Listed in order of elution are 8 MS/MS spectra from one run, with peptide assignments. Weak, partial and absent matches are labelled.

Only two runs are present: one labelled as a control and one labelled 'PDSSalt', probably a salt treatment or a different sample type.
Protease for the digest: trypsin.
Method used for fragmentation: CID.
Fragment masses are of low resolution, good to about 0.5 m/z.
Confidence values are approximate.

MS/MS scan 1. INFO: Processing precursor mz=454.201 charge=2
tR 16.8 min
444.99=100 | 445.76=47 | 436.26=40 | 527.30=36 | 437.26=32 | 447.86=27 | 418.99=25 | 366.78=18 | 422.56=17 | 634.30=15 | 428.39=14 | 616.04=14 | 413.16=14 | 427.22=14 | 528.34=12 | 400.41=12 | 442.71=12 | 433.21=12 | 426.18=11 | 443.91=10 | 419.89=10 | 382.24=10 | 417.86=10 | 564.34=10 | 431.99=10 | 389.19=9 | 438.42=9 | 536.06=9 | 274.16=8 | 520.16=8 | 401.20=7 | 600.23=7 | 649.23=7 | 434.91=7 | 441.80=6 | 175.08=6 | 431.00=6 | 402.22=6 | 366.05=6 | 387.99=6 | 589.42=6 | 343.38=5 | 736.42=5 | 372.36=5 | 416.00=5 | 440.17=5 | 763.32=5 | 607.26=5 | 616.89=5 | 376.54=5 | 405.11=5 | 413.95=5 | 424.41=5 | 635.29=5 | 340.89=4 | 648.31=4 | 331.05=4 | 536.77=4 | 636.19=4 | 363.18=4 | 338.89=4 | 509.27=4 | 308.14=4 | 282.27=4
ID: GSENMDVR
Estimated probability: 0.90
Elemental formula: C34H58N12O15S; Calculated mass: 906.3865 Da; Matched intensity: 20%; Backbone bonds with an ion: 4 of 7; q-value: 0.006
Assigned peaks:
444.99=100 "precursor-H2O 2+" | 445.76=47 "unknown" | 436.26=40 "unknown" | 527.30=36 "unknown" | 437.26=32 "unknown" | 447.86=27 "unknown" | 418.99=25 "unknown" | 366.78=18 "unknown" | 422.56=17 "unknown" | 634.30=15 "y5 or b6" | 428.39=14 "unknown" | 616.04=14 "unknown" | 413.16=14 "unknown" | 427.22=14 "unknown" | 528.34=12 "unknown" | 400.41=12 "unknown" | 442.71=12 "unknown" | 433.21=12 "unknown" | 426.18=11 "unknown" | 443.91=10 "unknown" | 419.89=10 "unknown" | 382.24=10 "y6 2+" | 417.86=10 "unknown" | 564.34=10 "unknown" | 431.99=10 "unknown" | 389.19=9 "y3" | 438.42=9 "unknown" | 536.06=9 "unknown" | 274.16=8 "unknown" | 520.16=8 "y4" | 401.20=7 "unknown" | 600.23=7 "unknown" | 649.23=7 "unknown" | 434.91=7 "unknown" | 441.80=6 "unknown" | 175.08=6 "y1" | 431.00=6 "unknown" | 402.22=6 "unknown" | 366.05=6 "unknown" | 387.99=6 "unknown" | 589.42=6 "unknown" | 343.38=5 "unknown" | 736.42=5 "unknown" | 372.36=5 "unknown" | 416.00=5 "unknown" | 440.17=5 "unknown" | 763.32=5 "y6" | 607.26=5 "unknown" | 616.89=5 "unknown" | 376.54=5 "unknown" | 405.11=5 "unknown" | 413.95=5 "unknown" | 424.41=5 "unknown" | 635.29=5 "unknown" | 340.89=4 "unknown" | 648.31=4 "unknown" | 331.05=4 "unknown" | 536.77=4 "unknown" | 636.19=4 "unknown" | 363.18=4 "unknown" | 338.89=4 "unknown" | 509.27=4 "unknown" | 308.14=4 "unknown" | 282.27=4 "unknown"

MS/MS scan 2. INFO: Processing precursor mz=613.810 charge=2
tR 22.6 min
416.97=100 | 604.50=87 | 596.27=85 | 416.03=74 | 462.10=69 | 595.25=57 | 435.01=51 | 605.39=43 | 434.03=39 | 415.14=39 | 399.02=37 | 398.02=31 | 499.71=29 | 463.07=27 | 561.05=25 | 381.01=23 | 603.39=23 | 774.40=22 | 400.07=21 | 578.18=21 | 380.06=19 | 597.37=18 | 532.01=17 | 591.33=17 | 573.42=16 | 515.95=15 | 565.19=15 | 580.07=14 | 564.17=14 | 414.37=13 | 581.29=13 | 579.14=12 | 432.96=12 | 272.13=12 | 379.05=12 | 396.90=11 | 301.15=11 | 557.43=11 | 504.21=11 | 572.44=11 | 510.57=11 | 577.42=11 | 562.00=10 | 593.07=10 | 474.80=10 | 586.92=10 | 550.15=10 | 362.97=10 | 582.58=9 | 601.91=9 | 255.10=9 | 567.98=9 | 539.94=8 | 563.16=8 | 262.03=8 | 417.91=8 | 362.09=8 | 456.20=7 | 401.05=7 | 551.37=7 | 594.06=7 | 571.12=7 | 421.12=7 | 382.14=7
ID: LDSHGNVIESR
Estimated probability: 0.85
Elemental formula: C50H83N17O19; Calculated mass: 1225.6051 Da; Matched intensity: 12%; Backbone bonds with an ion: 6 of 10
Assigned peaks:
416.97=100 "unknown" | 604.50=87 "precursor-H2O 2+" | 596.27=85 "unknown" | 416.03=74 "unknown" | 462.10=69 "unknown" | 595.25=57 "unknown" | 435.01=51 "unknown" | 605.39=43 "unknown" | 434.03=39 "unknown" | 415.14=39 "unknown" | 399.02=37 "unknown" | 398.02=31 "unknown" | 499.71=29 "unknown" | 463.07=27 "unknown" | 561.05=25 "unknown" | 381.01=23 "unknown" | 603.39=23 "y5" | 774.40=22 "y7" | 400.07=21 "unknown" | 578.18=21 "unknown" | 380.06=19 "unknown" | 597.37=18 "unknown" | 532.01=17 "unknown" | 591.33=17 "unknown" | 573.42=16 "unknown" | 515.95=15 "unknown" | 565.19=15 "unknown" | 580.07=14 "unknown" | 564.17=14 "unknown" | 414.37=13 "unknown" | 581.29=13 "unknown" | 579.14=12 "unknown" | 432.96=12 "unknown" | 272.13=12 "unknown" | 379.05=12 "unknown" | 396.90=11 "unknown" | 301.15=11 "unknown" | 557.43=11 "y10 2+" | 504.21=11 "y4" | 572.44=11 "unknown" | 510.57=11 "unknown" | 577.42=11 "unknown" | 562.00=10 "unknown" | 593.07=10 "unknown" | 474.80=10 "unknown" | 586.92=10 "unknown" | 550.15=10 "unknown" | 362.97=10 "unknown" | 582.58=9 "unknown" | 601.91=9 "unknown" | 255.10=9 "unknown" | 567.98=9 "unknown" | 539.94=8 "unknown" | 563.16=8 "unknown" | 262.03=8 "y2" | 417.91=8 "unknown" | 362.09=8 "unknown" | 456.20=7 "y8 2+" | 401.05=7 "unknown" | 551.37=7 "unknown" | 594.06=7 "unknown" | 571.12=7 "unknown" | 421.12=7 "unknown" | 382.14=7 "unknown"

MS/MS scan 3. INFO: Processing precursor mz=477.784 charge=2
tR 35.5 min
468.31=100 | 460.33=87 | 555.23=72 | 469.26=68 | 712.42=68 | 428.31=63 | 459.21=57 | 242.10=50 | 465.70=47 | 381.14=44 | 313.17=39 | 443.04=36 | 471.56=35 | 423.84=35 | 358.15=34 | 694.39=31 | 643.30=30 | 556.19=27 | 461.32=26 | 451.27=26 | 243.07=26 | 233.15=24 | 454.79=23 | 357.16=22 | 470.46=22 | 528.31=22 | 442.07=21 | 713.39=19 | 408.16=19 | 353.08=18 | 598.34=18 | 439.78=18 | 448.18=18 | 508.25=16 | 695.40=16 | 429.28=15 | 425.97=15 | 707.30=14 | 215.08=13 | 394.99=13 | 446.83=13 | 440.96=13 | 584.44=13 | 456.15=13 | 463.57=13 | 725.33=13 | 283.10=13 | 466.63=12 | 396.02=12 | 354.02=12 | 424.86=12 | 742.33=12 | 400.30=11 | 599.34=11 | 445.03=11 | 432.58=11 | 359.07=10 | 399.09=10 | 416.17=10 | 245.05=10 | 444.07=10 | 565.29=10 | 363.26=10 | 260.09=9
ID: LENQLPLK
Estimated probability: 0.35
Assigned peaks:
468.31=100 "unknown" | 460.33=87 "unknown" | 555.23=72 "unknown" | 469.26=68 "unknown" | 712.42=68 "y6" | 428.31=63 "unknown" | 459.21=57 "unknown" | 242.10=50 "y2-H2O" | 465.70=47 "unknown" | 381.14=44 "unknown" | 313.17=39 "unknown" | 443.04=36 "unknown" | 471.56=35 "unknown" | 423.84=35 "unknown" | 358.15=34 "unknown" | 694.39=31 "unknown" | 643.30=30 "unknown" | 556.19=27 "unknown" | 461.32=26 "unknown" | 451.27=26 "unknown" | 243.07=26 "b2" | 233.15=24 "unknown" | 454.79=23 "unknown" | 357.16=22 "b3 or y3" | 470.46=22 "unknown" | 528.31=22 "unknown" | 442.07=21 "unknown" | 713.39=19 "y6 isotope" | 408.16=19 "unknown" | 353.08=18 "unknown" | 598.34=18 "y5 or b5" | 439.78=18 "unknown" | 448.18=18 "unknown" | 508.25=16 "unknown" | 695.40=16 "unknown" | 429.28=15 "unknown" | 425.97=15 "unknown" | 707.30=14 "unknown" | 215.08=13 "a2" | 394.99=13 "unknown" | 446.83=13 "unknown" | 440.96=13 "unknown" | 584.44=13 "unknown" | 456.15=13 "unknown" | 463.57=13 "unknown" | 725.33=13 "unknown" | 283.10=13 "unknown" | 466.63=12 "unknown" | 396.02=12 "unknown" | 354.02=12 "unknown" | 424.86=12 "unknown" | 742.33=12 "unknown" | 400.30=11 "unknown" | 599.34=11 "unknown" | 445.03=11 "unknown" | 432.58=11 "unknown" | 359.07=10 "unknown" | 399.09=10 "unknown" | 416.17=10 "unknown" | 245.05=10 "unknown" | 444.07=10 "unknown" | 565.29=10 "unknown" | 363.26=10 "unknown" | 260.09=9 "y2"

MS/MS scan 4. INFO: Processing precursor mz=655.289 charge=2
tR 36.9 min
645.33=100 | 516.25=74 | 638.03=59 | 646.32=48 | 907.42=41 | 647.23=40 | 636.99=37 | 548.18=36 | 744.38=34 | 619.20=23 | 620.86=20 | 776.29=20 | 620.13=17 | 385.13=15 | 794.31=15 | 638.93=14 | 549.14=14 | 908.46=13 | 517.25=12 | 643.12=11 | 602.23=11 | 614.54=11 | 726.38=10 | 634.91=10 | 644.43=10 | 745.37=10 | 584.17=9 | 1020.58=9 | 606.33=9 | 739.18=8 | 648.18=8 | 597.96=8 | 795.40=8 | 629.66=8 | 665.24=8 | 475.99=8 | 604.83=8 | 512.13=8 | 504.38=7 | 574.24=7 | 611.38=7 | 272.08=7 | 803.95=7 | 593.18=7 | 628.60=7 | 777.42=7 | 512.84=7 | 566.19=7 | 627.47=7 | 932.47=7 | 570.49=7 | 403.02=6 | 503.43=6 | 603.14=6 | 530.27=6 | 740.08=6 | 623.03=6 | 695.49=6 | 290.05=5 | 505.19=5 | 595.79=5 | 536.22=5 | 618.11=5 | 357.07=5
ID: EC[Carbamidomethyl]IYVEPEDR
Estimated probability: 0.98
Elemental formula: C55H84N14O21S; Calculated mass: 1308.5656 Da; Matched intensity: 46%; Backbone bonds with an ion: 5 of 9; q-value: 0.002
Assigned peaks:
645.33=100 "y5" | 516.25=74 "y4" | 638.03=59 "unknown" | 646.32=48 "unknown" | 907.42=41 "y7" | 647.23=40 "unknown" | 636.99=37 "unknown" | 548.18=36 "b4-H2O" | 744.38=34 "y6" | 619.20=23 "unknown" | 620.86=20 "unknown" | 776.29=20 "b6-H2O" | 620.13=17 "unknown" | 385.13=15 "b3-H2O" | 794.31=15 "b6" | 638.93=14 "unknown" | 549.14=14 "b4-H2O isotope" | 908.46=13 "y7 isotope" | 517.25=12 "y4 isotope" | 643.12=11 "unknown" | 602.23=11 "unknown" | 614.54=11 "unknown" | 726.38=10 "y6-H2O" | 634.91=10 "unknown" | 644.43=10 "unknown" | 745.37=10 "y6 isotope" | 584.17=9 "unknown" | 1020.58=9 "y8" | 606.33=9 "unknown" | 739.18=8 "unknown" | 648.18=8 "unknown" | 597.96=8 "unknown" | 795.40=8 "b6 isotope" | 629.66=8 "unknown" | 665.24=8 "b5" | 475.99=8 "unknown" | 604.83=8 "unknown" | 512.13=8 "unknown" | 504.38=7 "unknown" | 574.24=7 "unknown" | 611.38=7 "unknown" | 272.08=7 "b2-H2O" | 803.95=7 "unknown" | 593.18=7 "unknown" | 628.60=7 "unknown" | 777.42=7 "b6-H2O isotope" | 512.84=7 "unknown" | 566.19=7 "b4" | 627.47=7 "unknown" | 932.47=7 "unknown" | 570.49=7 "unknown" | 403.02=6 "b3" | 503.43=6 "unknown" | 603.14=6 "unknown" | 530.27=6 "unknown" | 740.08=6 "unknown" | 623.03=6 "unknown" | 695.49=6 "unknown" | 290.05=5 "unknown" | 505.19=5 "unknown" | 595.79=5 "unknown" | 536.22=5 "unknown" | 618.11=5 "unknown" | 357.07=5 "unknown"

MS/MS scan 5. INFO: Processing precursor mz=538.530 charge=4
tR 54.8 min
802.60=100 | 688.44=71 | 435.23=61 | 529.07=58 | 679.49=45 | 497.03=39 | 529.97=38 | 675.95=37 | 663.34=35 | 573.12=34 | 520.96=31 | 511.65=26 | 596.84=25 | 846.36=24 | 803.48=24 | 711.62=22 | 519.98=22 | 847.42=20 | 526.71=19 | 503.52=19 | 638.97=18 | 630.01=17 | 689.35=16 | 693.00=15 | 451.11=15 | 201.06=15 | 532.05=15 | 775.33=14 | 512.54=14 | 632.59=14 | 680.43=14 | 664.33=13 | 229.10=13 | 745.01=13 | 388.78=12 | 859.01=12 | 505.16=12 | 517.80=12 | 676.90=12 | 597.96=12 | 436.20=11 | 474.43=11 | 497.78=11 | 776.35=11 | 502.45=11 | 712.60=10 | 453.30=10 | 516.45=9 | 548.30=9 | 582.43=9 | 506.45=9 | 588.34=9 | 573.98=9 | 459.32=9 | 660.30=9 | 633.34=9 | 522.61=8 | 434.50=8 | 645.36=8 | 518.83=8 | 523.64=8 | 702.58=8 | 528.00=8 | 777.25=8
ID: LHAIVDAC[Carbamidomethyl]HSATVLDLPYR
Estimated probability: 0.90
Elemental formula: C95H151N27O28S; Calculated mass: 2150.0943 Da; Matched intensity: 38%; Backbone bonds with an ion: 5 of 18; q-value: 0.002
Assigned peaks:
802.60=100 "b15 2+" | 688.44=71 "b13 2+" | 435.23=61 "y3 or b4" | 529.07=58 "unknown" | 679.49=45 "b13-H2O 2+" | 497.03=39 "b14 3+" | 529.97=38 "unknown" | 675.95=37 "unknown" | 663.34=35 "y5" | 573.12=34 "y15 3+ or b16 3+" | 520.96=31 "unknown" | 511.65=26 "unknown" | 596.84=25 "unknown" | 846.36=24 "unknown" | 803.48=24 "unknown" | 711.62=22 "unknown" | 519.98=22 "unknown" | 847.42=20 "unknown" | 526.71=19 "unknown" | 503.52=19 "unknown" | 638.97=18 "b12 2+" | 630.01=17 "unknown" | 689.35=16 "unknown" | 693.00=15 "unknown" | 451.11=15 "unknown" | 201.06=15 "unknown" | 532.05=15 "unknown" | 775.33=14 "unknown" | 512.54=14 "unknown" | 632.59=14 "unknown" | 680.43=14 "unknown" | 664.33=13 "y5 isotope" | 229.10=13 "unknown" | 745.01=13 "b14 2+" | 388.78=12 "unknown" | 859.01=12 "y15 2+ or b16 2+" | 505.16=12 "unknown" | 517.80=12 "unknown" | 676.90=12 "unknown" | 597.96=12 "unknown" | 436.20=11 "unknown" | 474.43=11 "unknown" | 497.78=11 "unknown" | 776.35=11 "unknown" | 502.45=11 "unknown" | 712.60=10 "unknown" | 453.30=10 "unknown" | 516.45=9 "unknown" | 548.30=9 "y4" | 582.43=9 "unknown" | 506.45=9 "unknown" | 588.34=9 "b11 2+" | 573.98=9 "unknown" | 459.32=9 "unknown" | 660.30=9 "unknown" | 633.34=9 "unknown" | 522.61=8 "unknown" | 434.50=8 "unknown" | 645.36=8 "y5-H2O" | 518.83=8 "unknown" | 523.64=8 "unknown" | 702.58=8 "b7-H2O" | 528.00=8 "unknown" | 777.25=8 "unknown"

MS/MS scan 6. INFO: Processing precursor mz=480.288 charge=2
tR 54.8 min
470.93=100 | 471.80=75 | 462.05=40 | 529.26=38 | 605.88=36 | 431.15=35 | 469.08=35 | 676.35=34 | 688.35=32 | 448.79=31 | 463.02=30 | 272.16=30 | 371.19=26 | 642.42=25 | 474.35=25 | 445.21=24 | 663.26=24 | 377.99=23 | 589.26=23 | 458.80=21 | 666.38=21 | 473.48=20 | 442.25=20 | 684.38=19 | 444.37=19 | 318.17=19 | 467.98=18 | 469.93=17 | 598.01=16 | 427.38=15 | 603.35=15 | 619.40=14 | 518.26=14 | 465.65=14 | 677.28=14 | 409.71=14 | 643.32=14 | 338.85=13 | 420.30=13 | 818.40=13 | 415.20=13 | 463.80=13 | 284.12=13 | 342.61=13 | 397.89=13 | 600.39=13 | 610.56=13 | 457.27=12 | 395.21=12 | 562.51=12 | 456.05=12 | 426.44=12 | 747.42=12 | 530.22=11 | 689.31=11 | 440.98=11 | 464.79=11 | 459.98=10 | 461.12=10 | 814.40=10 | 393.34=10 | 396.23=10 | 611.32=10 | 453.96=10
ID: GFLLSAVPR
Estimated probability: 0.80
Assigned peaks:
470.93=100 "precursor-H2O 2+" | 471.80=75 "unknown" | 462.05=40 "unknown" | 529.26=38 "y5" | 605.88=36 "unknown" | 431.15=35 "b4" | 469.08=35 "unknown" | 676.35=34 "unknown" | 688.35=32 "b7" | 448.79=31 "unknown" | 463.02=30 "unknown" | 272.16=30 "y2" | 371.19=26 "y3" | 642.42=25 "y6" | 474.35=25 "unknown" | 445.21=24 "unknown" | 663.26=24 "unknown" | 377.99=23 "unknown" | 589.26=23 "b6" | 458.80=21 "unknown" | 666.38=21 "unknown" | 473.48=20 "unknown" | 442.25=20 "y4" | 684.38=19 "unknown" | 444.37=19 "unknown" | 318.17=19 "b3" | 467.98=18 "unknown" | 469.93=17 "unknown" | 598.01=16 "unknown" | 427.38=15 "unknown" | 603.35=15 "unknown" | 619.40=14 "unknown" | 518.26=14 "b5" | 465.65=14 "unknown" | 677.28=14 "unknown" | 409.71=14 "unknown" | 643.32=14 "y6 isotope" | 338.85=13 "unknown" | 420.30=13 "unknown" | 818.40=13 "unknown" | 415.20=13 "unknown" | 463.80=13 "unknown" | 284.12=13 "unknown" | 342.61=13 "unknown" | 397.89=13 "unknown" | 600.39=13 "unknown" | 610.56=13 "unknown" | 457.27=12 "unknown" | 395.21=12 "unknown" | 562.51=12 "unknown" | 456.05=12 "unknown" | 426.44=12 "unknown" | 747.42=12 "unknown" | 530.22=11 "y5 isotope" | 689.31=11 "b7 isotope" | 440.98=11 "unknown" | 464.79=11 "unknown" | 459.98=10 "unknown" | 461.12=10 "unknown" | 814.40=10 "unknown" | 393.34=10 "unknown" | 396.23=10 "unknown" | 611.32=10 "unknown" | 453.96=10 "unknown"

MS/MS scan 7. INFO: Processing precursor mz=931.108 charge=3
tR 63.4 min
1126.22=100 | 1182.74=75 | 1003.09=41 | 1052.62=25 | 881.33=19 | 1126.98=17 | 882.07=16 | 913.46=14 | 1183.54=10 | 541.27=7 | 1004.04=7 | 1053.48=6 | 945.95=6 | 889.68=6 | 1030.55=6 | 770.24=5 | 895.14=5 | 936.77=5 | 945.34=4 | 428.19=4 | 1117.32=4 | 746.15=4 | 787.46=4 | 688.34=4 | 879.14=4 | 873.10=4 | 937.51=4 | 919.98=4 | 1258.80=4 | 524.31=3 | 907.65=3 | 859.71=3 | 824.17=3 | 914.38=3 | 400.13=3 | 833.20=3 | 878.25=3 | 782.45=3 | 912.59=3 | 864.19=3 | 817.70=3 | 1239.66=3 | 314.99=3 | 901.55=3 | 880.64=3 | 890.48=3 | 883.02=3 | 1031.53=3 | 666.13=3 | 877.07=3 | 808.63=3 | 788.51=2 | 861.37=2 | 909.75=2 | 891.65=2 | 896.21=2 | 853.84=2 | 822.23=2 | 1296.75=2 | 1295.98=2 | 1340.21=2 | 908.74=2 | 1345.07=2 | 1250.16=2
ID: ISNIIFVDQPTGTGFSYSSDDRDTR
Estimated probability: 0.99
Elemental formula: C120H183N33O44; Calculated mass: 2790.3097 Da; Matched intensity: 59%; Backbone bonds with an ion: 7 of 24; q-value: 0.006
Assigned peaks:
1126.22=100 "y20 2+" | 1182.74=75 "y21 2+" | 1003.09=41 "y18 2+" | 1052.62=25 "y19 2+" | 881.33=19 "y16 2+" | 1126.98=17 "unknown" | 882.07=16 "unknown" | 913.46=14 "unknown" | 1183.54=10 "unknown" | 541.27=7 "b5" | 1004.04=7 "unknown" | 1053.48=6 "unknown" | 945.95=6 "unknown" | 889.68=6 "unknown" | 1030.55=6 "b9" | 770.24=5 "unknown" | 895.14=5 "unknown" | 936.77=5 "unknown" | 945.34=4 "y17 2+" | 428.19=4 "b4" | 1117.32=4 "unknown" | 746.15=4 "unknown" | 787.46=4 "b7" | 688.34=4 "b6" | 879.14=4 "unknown" | 873.10=4 "unknown" | 937.51=4 "unknown" | 919.98=4 "unknown" | 1258.80=4 "unknown" | 524.31=3 "b5-NH3" | 907.65=3 "unknown" | 859.71=3 "unknown" | 824.17=3 "unknown" | 914.38=3 "unknown" | 400.13=3 "unknown" | 833.20=3 "unknown" | 878.25=3 "unknown" | 782.45=3 "y14 2+" | 912.59=3 "unknown" | 864.19=3 "unknown" | 817.70=3 "unknown" | 1239.66=3 "unknown" | 314.99=3 "unknown" | 901.55=3 "unknown" | 880.64=3 "unknown" | 890.48=3 "unknown" | 883.02=3 "unknown" | 1031.53=3 "b9 isotope" | 666.13=3 "unknown" | 877.07=3 "unknown" | 808.63=3 "unknown" | 788.51=2 "b7 isotope" | 861.37=2 "unknown" | 909.75=2 "unknown" | 891.65=2 "unknown" | 896.21=2 "unknown" | 853.84=2 "unknown" | 822.23=2 "unknown" | 1296.75=2 "unknown" | 1295.98=2 "unknown" | 1340.21=2 "unknown" | 908.74=2 "unknown" | 1345.07=2 "unknown" | 1250.16=2 "unknown"

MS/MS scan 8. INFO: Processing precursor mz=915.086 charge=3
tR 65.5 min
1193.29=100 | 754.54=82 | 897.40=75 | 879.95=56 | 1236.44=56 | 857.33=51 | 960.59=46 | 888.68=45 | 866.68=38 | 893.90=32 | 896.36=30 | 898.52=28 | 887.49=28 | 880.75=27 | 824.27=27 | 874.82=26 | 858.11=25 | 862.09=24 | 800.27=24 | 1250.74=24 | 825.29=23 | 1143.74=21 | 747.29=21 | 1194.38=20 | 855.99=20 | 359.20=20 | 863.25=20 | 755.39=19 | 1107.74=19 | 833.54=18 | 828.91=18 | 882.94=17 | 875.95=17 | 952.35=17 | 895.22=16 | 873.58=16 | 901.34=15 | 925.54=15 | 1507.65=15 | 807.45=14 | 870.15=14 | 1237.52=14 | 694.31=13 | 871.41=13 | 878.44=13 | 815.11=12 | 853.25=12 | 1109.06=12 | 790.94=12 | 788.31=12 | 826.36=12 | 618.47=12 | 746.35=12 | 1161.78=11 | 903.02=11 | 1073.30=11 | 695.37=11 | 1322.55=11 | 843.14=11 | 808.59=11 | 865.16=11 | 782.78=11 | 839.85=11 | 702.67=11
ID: SC[Carbamidomethyl]DHVPQPGEEPC[Carbamidomethyl]PLDPWIAVPDK
Estimated probability: 0.90
Elemental formula: C120H179N31O39S2; Calculated mass: 2742.2418 Da; Matched intensity: 30%; Backbone bonds with an ion: 7 of 23; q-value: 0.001
Assigned peaks:
1193.29=100 "b21 2+" | 754.54=82 "y13 2+" | 897.40=75 "unknown" | 879.95=56 "unknown" | 1236.44=56 "b11" | 857.33=51 "unknown" | 960.59=46 "y17 2+" | 888.68=45 "unknown" | 866.68=38 "unknown" | 893.90=32 "unknown" | 896.36=30 "unknown" | 898.52=28 "unknown" | 887.49=28 "unknown" | 880.75=27 "unknown" | 824.27=27 "b7" | 874.82=26 "unknown" | 858.11=25 "unknown" | 862.09=24 "unknown" | 800.27=24 "unknown" | 1250.74=24 "y11" | 825.29=23 "unknown" | 1143.74=21 "b20 2+" | 747.29=21 "b13 2+" | 1194.38=20 "unknown" | 855.99=20 "unknown" | 359.20=20 "y3" | 863.25=20 "unknown" | 755.39=19 "unknown" | 1107.74=19 "unknown" | 833.54=18 "unknown" | 828.91=18 "unknown" | 882.94=17 "unknown" | 875.95=17 "unknown" | 952.35=17 "unknown" | 895.22=16 "unknown" | 873.58=16 "unknown" | 901.34=15 "unknown" | 925.54=15 "y8" | 1507.65=15 "y13" | 807.45=14 "unknown" | 870.15=14 "unknown" | 1237.52=14 "b11 isotope" | 694.31=13 "unknown" | 871.41=13 "unknown" | 878.44=13 "unknown" | 815.11=12 "unknown" | 853.25=12 "unknown" | 1109.06=12 "unknown" | 790.94=12 "unknown" | 788.31=12 "unknown" | 826.36=12 "unknown" | 618.47=12 "unknown" | 746.35=12 "unknown" | 1161.78=11 "unknown" | 903.02=11 "unknown" | 1073.30=11 "y19 2+" | 695.37=11 "unknown" | 1322.55=11 "unknown" | 843.14=11 "unknown" | 808.59=11 "unknown" | 865.16=11 "unknown" | 782.78=11 "unknown" | 839.85=11 "unknown" | 702.67=11 "unknown"